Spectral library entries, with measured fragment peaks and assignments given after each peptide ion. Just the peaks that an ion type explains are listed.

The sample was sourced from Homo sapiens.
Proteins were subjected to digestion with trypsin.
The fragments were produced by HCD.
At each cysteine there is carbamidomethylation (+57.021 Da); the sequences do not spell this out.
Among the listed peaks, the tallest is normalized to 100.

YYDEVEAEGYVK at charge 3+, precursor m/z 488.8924
129.103 98 y1-H2O
130.087 39 y1-NH3
136.076 100 imm. Y
147.114 67 y1
245.078 29 int(DE)
246.183 32 y2
299.141 50 a2
327.136 20 b2
344.148 13 int(DEV)
408.143 10 int(YDE)
442.165 47 b3
466.271 61 y4
571.198 38 b4
595.315 57 y5
666.345 94 y6
777.386 26 y7-H2O
795.391 22 y7
Conf.: very strong